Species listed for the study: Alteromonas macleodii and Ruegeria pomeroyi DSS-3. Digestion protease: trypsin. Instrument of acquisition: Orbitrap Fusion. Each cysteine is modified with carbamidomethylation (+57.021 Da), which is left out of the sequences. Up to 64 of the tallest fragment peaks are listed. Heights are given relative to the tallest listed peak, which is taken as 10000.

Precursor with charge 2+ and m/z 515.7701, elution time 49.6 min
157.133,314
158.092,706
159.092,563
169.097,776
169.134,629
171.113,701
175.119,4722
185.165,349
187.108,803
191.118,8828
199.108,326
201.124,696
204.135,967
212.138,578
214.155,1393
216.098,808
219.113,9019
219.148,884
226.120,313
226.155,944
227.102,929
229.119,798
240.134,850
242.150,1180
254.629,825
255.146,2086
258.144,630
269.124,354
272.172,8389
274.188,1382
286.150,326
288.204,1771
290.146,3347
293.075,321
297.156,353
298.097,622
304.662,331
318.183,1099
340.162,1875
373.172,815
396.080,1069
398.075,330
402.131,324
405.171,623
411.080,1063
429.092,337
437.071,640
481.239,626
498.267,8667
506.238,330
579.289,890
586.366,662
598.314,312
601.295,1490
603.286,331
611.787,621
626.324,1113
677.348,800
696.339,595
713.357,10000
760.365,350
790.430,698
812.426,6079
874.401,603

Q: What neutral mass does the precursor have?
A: It is 1029.526 Da, since (m/z − 1.00728) × 2 gives that value.

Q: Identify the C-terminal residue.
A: R, that is, arginine.

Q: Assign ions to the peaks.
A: 175.119 is y1 +R | 272.172 is y2 +P | 498.267 is y4 +PE | 626.324 is y5 +Q | 713.357 is y6 +S | 812.426 is y7 +V | 219.113 is b2 +AF | 318.183 is b3 +V | 158.092 is y1-NH3 | 255.146 is y2-NH3 | 481.239 is y4-NH3 | 304.662 is y5-H2O 2+ | 191.118 is a2 | 169.097 is VS-H2O internal | 187.108 is VS internal | 199.108 is PE-CO internal | 216.098 is SQ internal | 226.120 is QP internal | 227.102 is PE internal

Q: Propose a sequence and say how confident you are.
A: AFVSQPEPR [near certain, 99%]

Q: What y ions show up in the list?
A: y1, y2, y4, y5, y6 and y7.

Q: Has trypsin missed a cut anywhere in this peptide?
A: Missed sites: 0.

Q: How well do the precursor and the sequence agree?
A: m/z (calc) = 515.7694; error = +1.3 ppm.